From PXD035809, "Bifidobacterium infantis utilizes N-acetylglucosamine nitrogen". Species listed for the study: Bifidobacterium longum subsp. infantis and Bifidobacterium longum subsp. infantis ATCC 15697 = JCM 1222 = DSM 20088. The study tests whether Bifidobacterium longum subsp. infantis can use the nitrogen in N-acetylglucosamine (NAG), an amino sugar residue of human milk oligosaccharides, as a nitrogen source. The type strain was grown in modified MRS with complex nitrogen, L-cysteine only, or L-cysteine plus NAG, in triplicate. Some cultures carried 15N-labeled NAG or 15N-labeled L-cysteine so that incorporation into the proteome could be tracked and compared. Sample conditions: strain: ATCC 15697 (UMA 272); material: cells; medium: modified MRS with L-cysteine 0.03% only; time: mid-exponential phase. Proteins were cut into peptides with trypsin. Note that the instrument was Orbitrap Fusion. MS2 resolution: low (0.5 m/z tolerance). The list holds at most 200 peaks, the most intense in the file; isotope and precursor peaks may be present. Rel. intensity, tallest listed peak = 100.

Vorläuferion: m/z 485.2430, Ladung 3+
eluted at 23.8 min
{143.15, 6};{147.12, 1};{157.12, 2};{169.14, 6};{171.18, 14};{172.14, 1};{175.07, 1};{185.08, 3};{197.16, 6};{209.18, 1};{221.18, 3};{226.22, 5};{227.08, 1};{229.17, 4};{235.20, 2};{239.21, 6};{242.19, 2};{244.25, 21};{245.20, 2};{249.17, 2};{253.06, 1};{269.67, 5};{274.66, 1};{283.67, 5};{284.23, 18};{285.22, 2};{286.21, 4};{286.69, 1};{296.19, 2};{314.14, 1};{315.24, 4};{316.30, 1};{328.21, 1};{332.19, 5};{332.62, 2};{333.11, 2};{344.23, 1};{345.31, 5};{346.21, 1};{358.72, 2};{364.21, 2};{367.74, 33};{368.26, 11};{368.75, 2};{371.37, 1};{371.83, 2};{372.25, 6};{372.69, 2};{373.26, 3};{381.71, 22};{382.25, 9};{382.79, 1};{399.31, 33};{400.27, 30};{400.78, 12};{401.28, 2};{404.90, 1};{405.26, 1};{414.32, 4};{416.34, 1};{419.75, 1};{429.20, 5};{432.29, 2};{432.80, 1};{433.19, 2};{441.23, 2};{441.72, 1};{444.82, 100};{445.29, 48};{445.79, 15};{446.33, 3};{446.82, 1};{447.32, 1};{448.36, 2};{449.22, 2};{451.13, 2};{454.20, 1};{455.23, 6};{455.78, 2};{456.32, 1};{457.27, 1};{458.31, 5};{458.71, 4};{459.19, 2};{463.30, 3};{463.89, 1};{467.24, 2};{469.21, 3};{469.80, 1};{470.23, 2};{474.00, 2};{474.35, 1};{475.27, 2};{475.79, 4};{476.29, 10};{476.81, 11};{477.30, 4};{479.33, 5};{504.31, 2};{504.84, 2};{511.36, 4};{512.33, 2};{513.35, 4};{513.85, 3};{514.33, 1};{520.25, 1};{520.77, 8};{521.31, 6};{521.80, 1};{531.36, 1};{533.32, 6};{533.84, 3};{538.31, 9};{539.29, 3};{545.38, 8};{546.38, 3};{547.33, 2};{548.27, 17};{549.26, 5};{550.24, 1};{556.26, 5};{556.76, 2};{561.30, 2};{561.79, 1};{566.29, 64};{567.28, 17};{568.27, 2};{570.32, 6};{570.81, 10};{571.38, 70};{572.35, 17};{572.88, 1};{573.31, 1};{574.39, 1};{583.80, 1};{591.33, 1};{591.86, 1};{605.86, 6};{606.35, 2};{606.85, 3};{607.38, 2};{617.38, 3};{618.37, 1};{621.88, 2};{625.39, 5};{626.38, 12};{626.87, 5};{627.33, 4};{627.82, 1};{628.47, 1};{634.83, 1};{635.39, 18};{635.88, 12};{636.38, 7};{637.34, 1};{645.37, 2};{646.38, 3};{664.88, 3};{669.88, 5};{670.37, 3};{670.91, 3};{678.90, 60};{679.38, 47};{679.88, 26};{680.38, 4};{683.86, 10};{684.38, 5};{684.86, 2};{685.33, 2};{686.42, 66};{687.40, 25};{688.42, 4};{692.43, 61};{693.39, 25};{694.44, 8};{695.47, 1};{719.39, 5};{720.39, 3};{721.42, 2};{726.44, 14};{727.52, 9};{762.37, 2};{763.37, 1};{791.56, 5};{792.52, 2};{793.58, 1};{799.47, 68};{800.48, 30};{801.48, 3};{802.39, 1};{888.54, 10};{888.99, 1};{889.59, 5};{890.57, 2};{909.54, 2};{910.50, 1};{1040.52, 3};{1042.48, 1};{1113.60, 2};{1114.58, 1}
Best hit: PSEDHPVFMVAPK - 0.99
Formula: C66H100N16O19S
Mass error: +0.0 ppm
Backbone bonds with an ion: 10 of 12
Neutral mass: 1452.707 Da
Residues the ladder does not order: E3-D4, P12-K13
Fragment assignments: 185.08: b2, 244.25: y2, 286.21: a3, 315.24: y3, 381.71: b7^2+, 414.32: y4, 429.20: b4, 444.82: y8^2+, 538.31: a5, 545.38: y5, 546.38: y5 M+1, 548.27: b5-H2O, 549.26: b5-H2O M+1, 566.29: b5, 567.28: b5 M+1, 626.38: y11-H2O^2+, 635.39: y11^2+, 678.90: y12^2+, 692.43: y6, 693.39: y6 M+1, 762.37: b7, 763.37: b7 M+1, 791.56: y7, 792.52: y7 M+1, 888.54: y8, 1040.52: b9